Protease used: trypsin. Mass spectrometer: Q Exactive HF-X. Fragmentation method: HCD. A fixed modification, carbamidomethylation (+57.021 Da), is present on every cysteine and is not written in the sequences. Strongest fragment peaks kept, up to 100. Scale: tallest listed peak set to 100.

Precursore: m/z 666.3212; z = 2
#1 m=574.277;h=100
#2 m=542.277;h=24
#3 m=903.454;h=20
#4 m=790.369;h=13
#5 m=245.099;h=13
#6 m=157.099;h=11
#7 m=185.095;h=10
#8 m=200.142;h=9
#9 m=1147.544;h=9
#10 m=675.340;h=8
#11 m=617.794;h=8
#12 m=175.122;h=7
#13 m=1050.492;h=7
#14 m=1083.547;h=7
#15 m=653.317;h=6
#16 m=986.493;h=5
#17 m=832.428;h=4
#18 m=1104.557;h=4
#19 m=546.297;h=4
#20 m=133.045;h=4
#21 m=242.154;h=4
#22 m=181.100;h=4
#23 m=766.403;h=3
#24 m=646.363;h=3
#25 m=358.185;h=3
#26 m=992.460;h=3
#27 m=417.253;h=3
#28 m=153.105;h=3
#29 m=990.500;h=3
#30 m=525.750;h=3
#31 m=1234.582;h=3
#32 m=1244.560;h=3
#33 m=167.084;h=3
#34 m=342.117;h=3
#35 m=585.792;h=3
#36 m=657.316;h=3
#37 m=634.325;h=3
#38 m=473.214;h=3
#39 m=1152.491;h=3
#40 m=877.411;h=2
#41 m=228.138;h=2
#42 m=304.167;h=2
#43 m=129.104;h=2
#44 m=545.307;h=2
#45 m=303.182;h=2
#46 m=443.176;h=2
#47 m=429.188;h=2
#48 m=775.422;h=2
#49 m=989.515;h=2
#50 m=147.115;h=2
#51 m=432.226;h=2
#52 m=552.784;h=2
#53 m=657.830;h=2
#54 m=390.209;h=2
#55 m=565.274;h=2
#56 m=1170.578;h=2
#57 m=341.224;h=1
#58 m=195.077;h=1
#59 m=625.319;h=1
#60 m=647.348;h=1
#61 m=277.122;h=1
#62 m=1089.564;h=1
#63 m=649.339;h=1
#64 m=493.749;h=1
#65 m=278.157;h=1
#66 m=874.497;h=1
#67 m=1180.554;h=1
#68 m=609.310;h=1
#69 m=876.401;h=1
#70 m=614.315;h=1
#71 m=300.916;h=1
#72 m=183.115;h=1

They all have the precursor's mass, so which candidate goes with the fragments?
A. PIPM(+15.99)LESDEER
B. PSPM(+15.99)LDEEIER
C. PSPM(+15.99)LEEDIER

Option B, PSPM(+15.99)LDEEIER.

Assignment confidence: 99%
What each peak is: 175.122 y1 | 304.167 y2 | 417.253 y3 | 546.297 y4 | 675.340 y5 | 790.369 y6 | 903.454 y7 | 1050.492 y8 | 525.750 y8^2 | 1147.544 y9 | 574.277 y9^2 | 1234.582 y10 | 617.794 y10^2 | 185.095 b2 | 429.188 b4 | 542.277 b5 | 986.493 y8-CH4SO | 493.749 y8-CH4SO^2 | 1083.547 y9-CH4SO | 565.274 y9-H2O^2 | 1170.578 y10-CH4SO | 585.792 y10-CH4SO^2 | 167.084 b2-H2O | 157.099 a2 | 634.325 precursor-CH4SO^2 | 657.316 precursor-H2O^2 | 245.099 int PM(+15.99) | 358.185 int PM(+15.99)L | 473.214 int PM(+15.99)LD